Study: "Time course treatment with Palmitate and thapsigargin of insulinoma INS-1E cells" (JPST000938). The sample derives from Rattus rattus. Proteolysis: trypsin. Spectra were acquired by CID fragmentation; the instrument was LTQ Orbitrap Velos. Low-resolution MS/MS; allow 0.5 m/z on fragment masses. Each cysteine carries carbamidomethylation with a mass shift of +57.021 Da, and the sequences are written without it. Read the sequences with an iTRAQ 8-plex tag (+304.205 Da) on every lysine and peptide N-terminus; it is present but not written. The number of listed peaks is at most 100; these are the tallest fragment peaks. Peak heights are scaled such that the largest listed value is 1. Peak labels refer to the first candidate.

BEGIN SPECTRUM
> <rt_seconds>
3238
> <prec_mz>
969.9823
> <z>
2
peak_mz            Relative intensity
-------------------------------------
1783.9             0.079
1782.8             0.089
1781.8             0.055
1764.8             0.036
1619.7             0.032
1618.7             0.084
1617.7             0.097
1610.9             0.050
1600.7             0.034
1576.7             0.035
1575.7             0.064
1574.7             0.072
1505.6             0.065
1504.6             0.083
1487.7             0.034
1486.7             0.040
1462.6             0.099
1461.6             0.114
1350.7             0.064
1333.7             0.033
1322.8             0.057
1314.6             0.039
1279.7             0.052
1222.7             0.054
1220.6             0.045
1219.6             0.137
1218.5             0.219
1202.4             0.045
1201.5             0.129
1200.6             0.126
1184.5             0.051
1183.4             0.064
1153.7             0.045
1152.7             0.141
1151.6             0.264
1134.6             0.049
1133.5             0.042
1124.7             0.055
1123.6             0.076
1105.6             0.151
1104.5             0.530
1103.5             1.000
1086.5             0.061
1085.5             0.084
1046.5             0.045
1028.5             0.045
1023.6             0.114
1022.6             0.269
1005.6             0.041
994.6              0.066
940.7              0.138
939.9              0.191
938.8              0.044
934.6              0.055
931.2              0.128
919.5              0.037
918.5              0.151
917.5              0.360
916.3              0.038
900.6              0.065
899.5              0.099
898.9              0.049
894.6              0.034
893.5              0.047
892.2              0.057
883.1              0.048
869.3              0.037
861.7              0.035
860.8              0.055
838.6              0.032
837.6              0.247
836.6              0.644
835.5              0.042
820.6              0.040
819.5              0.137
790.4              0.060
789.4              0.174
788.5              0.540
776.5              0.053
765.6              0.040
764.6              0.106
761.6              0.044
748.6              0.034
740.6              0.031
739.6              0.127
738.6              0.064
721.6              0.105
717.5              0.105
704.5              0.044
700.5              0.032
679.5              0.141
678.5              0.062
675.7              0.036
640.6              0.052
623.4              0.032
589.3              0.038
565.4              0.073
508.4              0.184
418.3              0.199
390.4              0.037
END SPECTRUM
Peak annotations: no ion series assigned
Plausible peptides: none found